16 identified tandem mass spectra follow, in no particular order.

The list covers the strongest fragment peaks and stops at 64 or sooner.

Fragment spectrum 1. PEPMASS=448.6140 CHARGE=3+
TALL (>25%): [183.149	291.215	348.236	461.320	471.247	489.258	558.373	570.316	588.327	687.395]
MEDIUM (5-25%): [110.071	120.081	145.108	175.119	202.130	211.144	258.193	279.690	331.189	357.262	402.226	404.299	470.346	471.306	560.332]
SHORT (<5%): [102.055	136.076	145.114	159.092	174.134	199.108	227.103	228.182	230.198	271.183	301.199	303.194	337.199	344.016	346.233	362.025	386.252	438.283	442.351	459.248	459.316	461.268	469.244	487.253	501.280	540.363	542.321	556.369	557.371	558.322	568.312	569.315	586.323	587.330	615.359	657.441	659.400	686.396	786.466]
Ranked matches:
  [iTRAQ4plex]-WASVVVPLGK[iTRAQ4plex] [0.99]
Molecular formula: C59[13C]6H106N14[15N]2O14; Calculated monoisotopic mass: 1342.8216 Da; Mass error: -1.1 ppm; Cleavages seen: 9 of 9; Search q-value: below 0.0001; Residues whose order the peaks leave open: none
Annotated peaks: 145.108 [whole tag] | 159.092 [imm W] | 183.149 [internal-PL-CO] | 211.144 [internal-PL] | 279.690 [y4^2] | 291.215 [y1] | 303.194 [a1] | 331.189 [b1] | 348.236 [y2] | 402.226 [b2] | 461.268 [a3] | 461.320 [y3] | 471.247 [b3-H2O] | 489.258 [b3] | 540.363 [y4-H2O] | 558.373 [y4] | 560.332 [a4] | 570.316 [b4-H2O] | 588.327 [b4] | 657.441 [y5] | 659.400 [a5] | 687.395 [b5] | 786.466 [b6]

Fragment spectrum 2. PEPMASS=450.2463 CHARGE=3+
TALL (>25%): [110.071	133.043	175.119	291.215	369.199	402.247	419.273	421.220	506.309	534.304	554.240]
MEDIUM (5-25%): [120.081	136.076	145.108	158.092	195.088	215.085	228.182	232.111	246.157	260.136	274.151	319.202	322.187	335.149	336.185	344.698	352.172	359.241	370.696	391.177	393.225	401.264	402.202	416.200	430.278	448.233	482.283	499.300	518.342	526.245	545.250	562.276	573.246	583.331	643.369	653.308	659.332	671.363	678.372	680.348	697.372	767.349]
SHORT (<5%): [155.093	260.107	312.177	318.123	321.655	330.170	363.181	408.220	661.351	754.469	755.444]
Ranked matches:
  [iTRAQ4plex]-EFLHC[Carbamidomethyl]VQK[iTRAQ4plex] [0.99]
Molecular formula: C55[13C]6H97N15[15N]2O15S; Calculated monoisotopic mass: 1347.7213 Da; Mass error: -3.1 ppm; Cleavages seen: 7 of 7; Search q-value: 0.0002; Residues whose order the peaks leave open: none
Annotated peaks: 110.071 [imm H] | 120.081 [imm F] | 133.043 [imm C(cam)] | 145.108 [whole tag] | 232.111 [internal-C[Carbamidomethyl]V-CO] | 246.157 [a1] | 260.107 [internal-C[Carbamidomethyl]V] | 274.151 [b1] | 291.215 [y1] | 336.185 [b4^2] | 393.225 [a2] | 401.264 [y2-H2O] | 402.247 [y2-NH3] | 408.220 [y5^2] | 416.200 [b5^2] | 419.273 [y2] | 421.220 [b2] | 506.309 [a3] | 518.342 [y3] | 534.304 [b3] | 643.369 [a4] | 661.351 [y4-NH3] | 671.363 [b4] | 678.372 [y4]

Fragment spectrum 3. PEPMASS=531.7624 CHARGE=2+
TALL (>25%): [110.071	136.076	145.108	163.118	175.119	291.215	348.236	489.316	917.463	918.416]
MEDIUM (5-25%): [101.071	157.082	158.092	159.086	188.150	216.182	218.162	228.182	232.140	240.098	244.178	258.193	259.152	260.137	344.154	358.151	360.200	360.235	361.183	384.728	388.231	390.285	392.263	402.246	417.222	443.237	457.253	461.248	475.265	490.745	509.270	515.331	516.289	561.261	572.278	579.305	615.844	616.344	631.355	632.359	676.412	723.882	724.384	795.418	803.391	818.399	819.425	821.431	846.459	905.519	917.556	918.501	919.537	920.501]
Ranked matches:
  [iTRAQ4plex]-DLEEAEGR [0.90]
Molecular formula: C40[13C]3H71N12[15N]O18; Calculated monoisotopic mass: 1061.5111 Da; Mass error: -0.8 ppm; Cleavages seen: 5 of 7; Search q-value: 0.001; Residues whose order the peaks leave open: L2-E3, E4-A5
Annotated peaks: 145.108 [whole tag] | 158.092 [y1-NH3] | 175.119 [y1] | 232.140 [y2] | 260.137 [b1] | 344.154 [y3-NH3] | 361.183 [y3] | 561.261 [y5] | 803.391 [y7]

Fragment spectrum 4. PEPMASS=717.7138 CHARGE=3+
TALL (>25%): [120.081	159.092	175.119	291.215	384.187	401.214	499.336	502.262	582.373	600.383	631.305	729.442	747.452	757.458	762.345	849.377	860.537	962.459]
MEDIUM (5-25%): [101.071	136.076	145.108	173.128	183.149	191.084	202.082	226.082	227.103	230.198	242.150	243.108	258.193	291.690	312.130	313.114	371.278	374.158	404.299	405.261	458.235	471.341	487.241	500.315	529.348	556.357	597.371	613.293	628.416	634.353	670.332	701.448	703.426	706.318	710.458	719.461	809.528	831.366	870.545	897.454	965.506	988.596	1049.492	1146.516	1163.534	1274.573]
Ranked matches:
  [iTRAQ4plex]-ILQTFIQNSLSMETPER [0.99]
Molecular formula: C91[13C]3H155N24[15N]O30S; Calculated monoisotopic mass: 2150.1163 Da; Mass error: +1.5 ppm; Cleavages seen: 15 of 16; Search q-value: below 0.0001; Residues whose order the peaks leave open: P15-E16
Annotated peaks: 101.071 [imm Q] | 120.081 [imm F] | 145.108 [whole tag] | 175.119 [y1] | 202.082 [internal-NS] | 227.103 [internal-PE] | 230.198 [a1] | 242.150 [internal-LQ] | 243.108 [internal-QN] | 258.193 [b1] | 371.278 [b2] | 384.187 [y3-NH3] | 401.214 [y3] | 471.341 [a3] | 499.336 [b3] | 502.262 [y4] | 582.373 [b4-H2O] | 600.383 [b4] | 613.293 [y5-H2O] | 631.305 [y5] | 719.461 [a5] | 729.442 [b5-H2O] | 747.452 [b5] | 762.345 [y6] | 831.366 [y7-H2O] | 849.377 [y7] | 860.537 [b6] | 962.459 [y8] | 988.596 [b7] | 1049.492 [y9] | 1146.516 [y10-NH3] | 1163.534 [y10] | 1274.573 [y11-NH3]

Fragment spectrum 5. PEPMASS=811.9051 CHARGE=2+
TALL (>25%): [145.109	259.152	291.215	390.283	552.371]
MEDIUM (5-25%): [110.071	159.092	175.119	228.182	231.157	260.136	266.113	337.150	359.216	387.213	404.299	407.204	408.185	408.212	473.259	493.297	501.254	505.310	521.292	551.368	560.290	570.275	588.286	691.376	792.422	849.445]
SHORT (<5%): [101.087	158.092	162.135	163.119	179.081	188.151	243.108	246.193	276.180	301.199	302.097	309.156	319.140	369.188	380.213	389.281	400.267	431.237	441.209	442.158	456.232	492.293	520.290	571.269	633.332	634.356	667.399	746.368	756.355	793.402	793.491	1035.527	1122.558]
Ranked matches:
  [iTRAQ4plex]-NQNSWGTGEDVK[iTRAQ4plex] [0.99]
Molecular formula: C63[13C]6H107N19[15N]2O24; Calculated monoisotopic mass: 1621.7940 Da; Mass error: +1.0 ppm; Cleavages seen: 11 of 11; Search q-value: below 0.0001; Residues whose order the peaks leave open: none
Annotated peaks: 145.109 [whole tag] | 159.092 [imm W] | 231.157 [a1] | 243.108 [internal-QN] | 259.152 [b1] | 291.215 [y1] | 302.097 [internal-GED] | 359.216 [a2] | 387.213 [b2] | 390.283 [y2] | 473.259 [a3] | 501.254 [b3] | 505.310 [y3] | 560.290 [a4] | 570.275 [b4-H2O] | 588.286 [b4] | 634.356 [y4] | 691.376 [y5] | 756.355 [b5-H2O] | 792.422 [y6] | 849.445 [y7] | 1035.527 [y8] | 1122.558 [y9]

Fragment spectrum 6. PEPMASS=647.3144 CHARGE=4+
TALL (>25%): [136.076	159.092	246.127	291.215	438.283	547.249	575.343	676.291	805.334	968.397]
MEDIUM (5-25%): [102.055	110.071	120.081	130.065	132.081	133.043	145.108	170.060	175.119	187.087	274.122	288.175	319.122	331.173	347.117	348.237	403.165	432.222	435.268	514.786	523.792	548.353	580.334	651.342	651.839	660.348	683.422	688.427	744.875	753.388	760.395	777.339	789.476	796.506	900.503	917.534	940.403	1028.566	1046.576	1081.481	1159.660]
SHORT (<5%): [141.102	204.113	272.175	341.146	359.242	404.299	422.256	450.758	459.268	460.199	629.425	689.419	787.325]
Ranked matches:
  [iTRAQ4plex]-GETDEEYLWC[Carbamidomethyl]IEQTLHFK[iTRAQ4plex] [0.99]
Molecular formula: C111[13C]6H172N26[15N]2O36S; Calculated monoisotopic mass: 2585.2352 Da; Mass error: -2.6 ppm; Cleavages seen: 16 of 17; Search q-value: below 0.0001; Residues whose order the peaks leave open: G1-E2
Annotated peaks: 102.055 [imm E] | 110.071 [imm H] | 120.081 [imm F] | 133.043 [imm C(cam)] | 136.076 [imm Y] | 145.108 [whole tag] | 159.092 [imm W] | 246.127 [internal-C[Carbamidomethyl]I-CO] | 274.122 [internal-C[Carbamidomethyl]I] | 288.175 [y3^2] | 291.215 [y1] | 319.122 [internal-WC[Carbamidomethyl]-CO] | 331.173 [b2] | 347.117 [internal-WC[Carbamidomethyl]] | 403.165 [internal-C[Carbamidomethyl]IE] | 432.222 [b3] | 438.283 [y2] | 450.758 [y6-NH3^2] | 459.268 [y6^2] | 460.199 [internal-LWC[Carbamidomethyl]] | 514.786 [y7-H2O^2] | 523.792 [y7^2] | 547.249 [b4] | 575.343 [y3] | 580.334 [y8^2] | 651.342 [y9-H2O^2] | 651.839 [y9-NH3^2] | 660.348 [y9^2] | 676.291 [b5] | 688.427 [y4] | 744.875 [y10-NH3^2] | 753.388 [y10^2] | 777.339 [a6] | 787.325 [b6-H2O] | 789.476 [y5] | 805.334 [b6] | 900.503 [y6-NH3] | 917.534 [y6] | 940.403 [a7] | 968.397 [b7] | 1028.566 [y7-H2O] | 1046.576 [y7] | 1081.481 [b8] | 1159.660 [y8]

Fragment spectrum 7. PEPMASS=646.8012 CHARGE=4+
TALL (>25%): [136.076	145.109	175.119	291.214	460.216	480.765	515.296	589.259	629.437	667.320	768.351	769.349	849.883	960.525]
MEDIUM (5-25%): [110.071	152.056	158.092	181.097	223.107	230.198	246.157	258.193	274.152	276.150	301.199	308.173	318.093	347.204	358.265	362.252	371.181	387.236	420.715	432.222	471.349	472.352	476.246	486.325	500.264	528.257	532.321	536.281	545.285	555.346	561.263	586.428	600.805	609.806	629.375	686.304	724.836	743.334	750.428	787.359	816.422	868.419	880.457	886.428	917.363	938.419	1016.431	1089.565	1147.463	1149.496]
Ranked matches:
  [iTRAQ4plex]-EGEEPTVYSDDEEPK[iTRAQ4plex]DETAR [0.99]
Molecular formula: C102[13C]6H166N26[15N]2O45; Calculated monoisotopic mass: 2583.1704 Da; Mass error: +2.1 ppm; Cleavages seen: 15 of 19; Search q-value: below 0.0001; Residues whose order the peaks leave open: G2-E3, P5-T6, P14-D16
Annotated peaks: 136.076 [imm Y] | 145.109 [whole tag] | 158.092 [y1-NH3] | 175.119 [y1] | 246.157 [y2] | 274.152 [b1] | 318.093 [internal-SDD] | 347.204 [y3] | 432.222 [a3] | 460.216 [b3] | 476.246 [y4] | 480.765 [y7^2] | 536.281 [y8-H2O^2] | 545.285 [y8^2] | 561.263 [a4] | 589.259 [b4] | 600.805 [y9-H2O^2] | 609.806 [y9^2] | 667.320 [y10^2] | 724.836 [y11^2] | 768.351 [y12^2] | 769.349 [b6-H2O] | 787.359 [b6] | 849.883 [y13^2] | 868.419 [b7-H2O] | 886.428 [b7] | 960.525 [y7] | 1089.565 [y8]

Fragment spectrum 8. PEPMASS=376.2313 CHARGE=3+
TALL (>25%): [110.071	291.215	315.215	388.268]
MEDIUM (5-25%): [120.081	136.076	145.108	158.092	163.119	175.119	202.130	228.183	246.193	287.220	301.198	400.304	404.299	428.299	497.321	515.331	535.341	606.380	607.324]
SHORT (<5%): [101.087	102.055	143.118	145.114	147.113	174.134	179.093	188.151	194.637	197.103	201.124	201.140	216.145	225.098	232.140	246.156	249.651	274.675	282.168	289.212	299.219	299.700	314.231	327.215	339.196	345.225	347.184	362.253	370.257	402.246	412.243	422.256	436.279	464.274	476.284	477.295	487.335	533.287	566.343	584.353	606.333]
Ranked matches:
  [iTRAQ4plex]-GILSSHPK[iTRAQ4plex] [0.98]
Molecular formula: C45[13C]6H87N13[15N]2O13; Calculated monoisotopic mass: 1125.6750 Da; Mass error: -2.6 ppm; Cleavages seen: 6 of 7; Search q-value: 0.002; Residues whose order the peaks leave open: S5-H6
Annotated peaks: 110.071 [imm H] | 145.108 [whole tag] | 174.134 [a1] | 194.637 [y2^2] | 197.103 [internal-SH-CO] | 201.124 [internal-LS] | 202.130 [b1] | 225.098 [internal-SH] | 287.220 [a2] | 291.215 [y1] | 315.215 [b2] | 370.257 [y2-H2O] | 388.268 [y2] | 400.304 [a3] | 428.299 [b3] | 487.335 [a4] | 497.321 [b4-H2O] | 515.331 [b4] | 584.353 [b5-H2O]

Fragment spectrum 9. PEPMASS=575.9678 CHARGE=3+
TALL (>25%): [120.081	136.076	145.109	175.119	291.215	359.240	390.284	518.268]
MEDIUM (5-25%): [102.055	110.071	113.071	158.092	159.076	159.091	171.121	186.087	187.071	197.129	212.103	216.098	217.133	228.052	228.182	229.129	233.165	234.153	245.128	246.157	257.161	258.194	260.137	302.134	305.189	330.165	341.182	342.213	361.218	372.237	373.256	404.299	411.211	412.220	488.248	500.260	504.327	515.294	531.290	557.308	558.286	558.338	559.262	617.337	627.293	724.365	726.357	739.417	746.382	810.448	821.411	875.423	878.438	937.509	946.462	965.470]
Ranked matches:
  [iTRAQ4plex]-EVASNTEMIQTSK[iTRAQ4plex] [0.90]
Molecular formula: C66[13C]6H124N18[15N]2O26S; Calculated monoisotopic mass: 1724.8858 Da; Mass error: -2.5 ppm; Cleavages seen: 4 of 12; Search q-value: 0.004; Residues whose order the peaks leave open: E1-S4, N5-T6, M8-S12
Annotated peaks: 102.055 [imm E] | 145.109 [whole tag] | 246.157 [a1] | 291.215 [y1] | 361.218 [y2-NH3] | 531.290 [b4] | 746.382 [b6] | 875.423 [b7]

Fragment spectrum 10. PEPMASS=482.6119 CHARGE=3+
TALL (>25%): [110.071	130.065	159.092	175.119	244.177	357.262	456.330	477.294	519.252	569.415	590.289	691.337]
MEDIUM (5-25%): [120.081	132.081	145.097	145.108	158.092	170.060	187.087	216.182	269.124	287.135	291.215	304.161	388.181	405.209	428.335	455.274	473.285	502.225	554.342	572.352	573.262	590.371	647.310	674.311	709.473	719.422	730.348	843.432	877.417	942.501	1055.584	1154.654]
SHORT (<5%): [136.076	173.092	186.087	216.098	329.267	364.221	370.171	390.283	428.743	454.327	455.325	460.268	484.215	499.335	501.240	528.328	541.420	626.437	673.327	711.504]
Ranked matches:
  [iTRAQ4plex]-VIVLWTANTER [0.99]
Molecular formula: C63[13C]3H108N17[15N]O18; Calculated monoisotopic mass: 1444.8160 Da; Mass error: -1.5 ppm; Cleavages seen: 10 of 10; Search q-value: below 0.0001; Residues whose order the peaks leave open: none
Annotated peaks: 145.097 [internal-TA-CO] | 145.108 [whole tag] | 158.092 [y1-NH3] | 159.092 [imm W] | 173.092 [internal-TA] | 175.119 [y1] | 186.087 [internal-AN] | 216.098 [internal-NT] | 216.182 [a1] | 244.177 [b1] | 287.135 [y2-NH3] | 304.161 [y2] | 329.267 [a2] | 357.262 [b2] | 388.181 [y3-NH3] | 405.209 [y3] | 428.335 [a3] | 456.330 [b3] | 501.240 [y4-H2O] | 502.225 [y4-NH3] | 519.252 [y4] | 541.420 [a4] | 569.415 [b4] | 573.262 [y5-NH3] | 590.289 [y5] | 673.327 [y6-H2O] | 674.311 [y6-NH3] | 691.337 [y6] | 877.417 [y7]

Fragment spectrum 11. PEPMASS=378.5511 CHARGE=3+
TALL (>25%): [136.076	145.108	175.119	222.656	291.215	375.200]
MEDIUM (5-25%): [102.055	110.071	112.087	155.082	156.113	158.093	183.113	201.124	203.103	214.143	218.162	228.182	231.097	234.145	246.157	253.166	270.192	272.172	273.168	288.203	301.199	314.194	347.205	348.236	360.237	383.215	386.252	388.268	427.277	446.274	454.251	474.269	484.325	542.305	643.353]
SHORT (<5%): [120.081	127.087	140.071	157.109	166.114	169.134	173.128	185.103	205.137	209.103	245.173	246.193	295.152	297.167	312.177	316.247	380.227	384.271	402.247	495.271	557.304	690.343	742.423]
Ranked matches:
  [iTRAQ4plex]-TEVTDLRR [0.99]
Molecular formula: C44[13C]3H84N15[15N]O16; Calculated monoisotopic mass: 1132.6322 Da; Mass error: -0.7 ppm; Cleavages seen: 6 of 7; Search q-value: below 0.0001; Residues whose order the peaks leave open: T4-D5
Annotated peaks: 102.055 [imm E] | 112.087 [imm R-NH3] | 145.108 [whole tag] | 157.109 [y1-H2O] | 158.093 [y1-NH3] | 166.114 [y2^2] | 173.128 [internal-VT-CO] | 175.119 [y1] | 183.113 [internal-VT-H2O] | 201.124 [internal-VT] | 214.143 [y3-NH3^2] | 218.162 [a1] | 222.656 [y3^2] | 246.157 [b1] | 270.192 [internal-LR] | 314.194 [y2-NH3] | 347.205 [a2] | 375.200 [b2] | 380.227 [y6^2] | 427.277 [y3-NH3] | 446.274 [a3] | 474.269 [b3] | 542.305 [y4-NH3] | 557.304 [b4-H2O] | 643.353 [y5-NH3] | 690.343 [b5] | 742.423 [y6-NH3]

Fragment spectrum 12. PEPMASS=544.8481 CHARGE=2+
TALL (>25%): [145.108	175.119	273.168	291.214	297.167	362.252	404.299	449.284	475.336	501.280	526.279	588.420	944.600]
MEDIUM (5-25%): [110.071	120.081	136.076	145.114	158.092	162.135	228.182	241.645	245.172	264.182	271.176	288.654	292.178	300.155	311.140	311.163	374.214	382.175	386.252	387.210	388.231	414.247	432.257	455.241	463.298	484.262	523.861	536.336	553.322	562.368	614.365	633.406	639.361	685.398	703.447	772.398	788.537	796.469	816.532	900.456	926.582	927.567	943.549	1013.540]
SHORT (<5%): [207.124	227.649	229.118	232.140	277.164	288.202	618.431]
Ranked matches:
  [iTRAQ4plex]-QIDLAIK[iTRAQ4plex] [0.99]
Molecular formula: C44[13C]6H89N11[15N]2O13; Calculated monoisotopic mass: 1087.6845 Da; Mass error: -2.6 ppm; Cleavages seen: 6 of 6; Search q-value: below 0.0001; Residues whose order the peaks leave open: none
Annotated peaks: 145.108 [whole tag] | 245.172 [a1] | 273.168 [b1] | 291.214 [y1] | 300.155 [internal-DLA] | 386.252 [b2] | 404.299 [y2] | 475.336 [y3] | 501.280 [b3] | 536.336 [prec-NH3^2] | 588.420 [y4] | 614.365 [b4] | 685.398 [b5] | 703.447 [y5] | 816.532 [y6]

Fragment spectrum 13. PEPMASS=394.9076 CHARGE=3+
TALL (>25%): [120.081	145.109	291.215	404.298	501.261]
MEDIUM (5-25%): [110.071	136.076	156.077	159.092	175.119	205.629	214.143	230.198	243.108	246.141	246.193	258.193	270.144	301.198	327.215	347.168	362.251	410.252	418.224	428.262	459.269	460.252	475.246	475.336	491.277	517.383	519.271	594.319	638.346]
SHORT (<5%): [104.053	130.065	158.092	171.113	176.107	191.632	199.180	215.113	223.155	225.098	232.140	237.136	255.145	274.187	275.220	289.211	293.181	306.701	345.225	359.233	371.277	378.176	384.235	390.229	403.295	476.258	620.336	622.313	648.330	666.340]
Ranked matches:
  [iTRAQ4plex]-LC[Carbamidomethyl]TFILK[iTRAQ4plex] [0.90]
Molecular formula: C50[13C]6H95N11[15N]2O12S; Calculated monoisotopic mass: 1181.7086 Da; Mass error: -6.4 ppm; Cleavages seen: 6 of 6; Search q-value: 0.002; Residues whose order the peaks leave open: none
Annotated peaks: 120.081 [imm F] | 145.109 [whole tag] | 230.198 [a1] | 258.193 [b1] | 274.187 [y1-NH3] | 291.215 [y1] | 390.229 [a2] | 404.298 [y2] | 418.224 [b2] | 491.277 [a3] | 501.261 [b3-H2O] | 517.383 [y3] | 519.271 [b3] | 638.346 [a4] | 648.330 [b4-H2O] | 666.340 [b4]

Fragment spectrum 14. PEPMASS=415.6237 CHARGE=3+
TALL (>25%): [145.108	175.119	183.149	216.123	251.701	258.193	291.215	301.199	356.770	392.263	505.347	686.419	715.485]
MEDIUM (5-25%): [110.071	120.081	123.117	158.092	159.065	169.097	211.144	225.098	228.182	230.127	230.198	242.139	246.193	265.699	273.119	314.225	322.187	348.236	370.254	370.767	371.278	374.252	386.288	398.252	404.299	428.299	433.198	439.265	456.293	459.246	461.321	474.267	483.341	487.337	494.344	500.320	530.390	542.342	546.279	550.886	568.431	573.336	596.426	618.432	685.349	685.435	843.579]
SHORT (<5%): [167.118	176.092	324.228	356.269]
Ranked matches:
  [iTRAQ4plex]-LK[iTRAQ4plex]PILTK[iTRAQ4plex] [0.90]
Molecular formula: C51[13C]9H109N12[15N]3O12; Calculated monoisotopic mass: 1243.8593 Da; Mass error: -8.1 ppm; Cleavages seen: 6 of 6; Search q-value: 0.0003; Residues whose order the peaks leave open: none
Annotated peaks: 145.108 [whole tag] | 230.198 [a1] | 258.193 [b1] | 265.699 [b2^2] | 291.215 [y1] | 314.225 [b3^2] | 324.228 [internal-PIL] | 370.767 [b4^2] | 374.252 [y2-H2O] | 392.263 [y2] | 483.341 [internal-K[iTRAQ4plex]PI] | 487.337 [y3-H2O] | 494.344 [y6^2] | 505.347 [y3] | 530.390 [b2] | 596.426 [internal-K[iTRAQ4plex]PIL] | 618.432 [y4] | 715.485 [y5]

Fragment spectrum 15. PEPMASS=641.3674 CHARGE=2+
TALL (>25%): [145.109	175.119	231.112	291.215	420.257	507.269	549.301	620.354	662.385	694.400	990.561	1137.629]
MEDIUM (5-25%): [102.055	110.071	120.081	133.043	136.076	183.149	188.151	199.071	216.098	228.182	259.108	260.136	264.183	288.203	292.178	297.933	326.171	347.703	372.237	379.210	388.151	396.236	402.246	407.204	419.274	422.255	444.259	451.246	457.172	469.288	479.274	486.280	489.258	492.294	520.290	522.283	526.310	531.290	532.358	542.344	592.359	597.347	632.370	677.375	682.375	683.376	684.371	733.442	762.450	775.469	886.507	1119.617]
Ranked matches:
  [iTRAQ4plex]-FSQLLEEK[iTRAQ4plex] [0.99]
Molecular formula: C53[13C]6H96N12[15N]2O17; Calculated monoisotopic mass: 1280.7220 Da; Mass error: -1.4 ppm; Cleavages seen: 7 of 7; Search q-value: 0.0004; Residues whose order the peaks leave open: none
Annotated peaks: 102.055 [imm E] | 120.081 [imm F] | 145.109 [whole tag] | 216.098 [internal-SQ] | 264.183 [a1] | 291.215 [y1] | 292.178 [b1] | 379.210 [b2] | 402.246 [y2-H2O] | 420.257 [y2] | 479.274 [a3] | 489.258 [b3-H2O] | 507.269 [b3] | 531.290 [y3-H2O] | 549.301 [y3] | 592.359 [a4] | 620.354 [b4] | 632.370 [prec-H2O^2] | 662.385 [y4] | 733.442 [b5] | 775.469 [y5] | 886.507 [y6-NH3] | 990.561 [y7]

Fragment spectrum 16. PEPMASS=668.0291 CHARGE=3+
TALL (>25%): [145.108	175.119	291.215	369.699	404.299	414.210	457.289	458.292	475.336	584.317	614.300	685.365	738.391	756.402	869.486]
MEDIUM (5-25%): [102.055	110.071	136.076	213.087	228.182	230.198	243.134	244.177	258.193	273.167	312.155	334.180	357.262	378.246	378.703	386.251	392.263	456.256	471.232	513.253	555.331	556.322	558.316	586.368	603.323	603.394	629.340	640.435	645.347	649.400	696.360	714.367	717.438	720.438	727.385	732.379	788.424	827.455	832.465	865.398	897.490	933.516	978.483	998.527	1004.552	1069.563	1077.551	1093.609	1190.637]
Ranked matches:
  [iTRAQ4plex]-GPDGLTALEATDNQAIK[iTRAQ4plex] [0.99]
Molecular formula: C80[13C]6H144N22[15N]2O30; Calculated monoisotopic mass: 2001.0622 Da; Mass error: +1.6 ppm; Cleavages seen: 14 of 16; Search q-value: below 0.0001; Residues whose order the peaks leave open: G1-D3
Annotated peaks: 102.055 [imm E] | 145.108 [whole tag] | 213.087 [internal-PD] | 243.134 [internal-LE] | 291.215 [y1] | 404.299 [y2] | 414.210 [b3] | 471.232 [b4] | 475.336 [y3] | 556.322 [a5] | 584.317 [b5] | 586.368 [y4-NH3] | 603.394 [y4] | 685.365 [b6] | 717.438 [y5] | 738.391 [b7-H2O] | 756.402 [b7] | 832.465 [y6] | 869.486 [b8] | 933.516 [y7] | 998.527 [b9] | 1004.552 [y8] | 1069.563 [b10]

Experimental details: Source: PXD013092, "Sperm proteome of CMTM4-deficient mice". The analysed material came from Mus musculus. Experimental condition: material: sperm; itraq mix: Cmtm4 knockout and wild type. Proteolysis: trypsin. Data were collected on Q Exactive.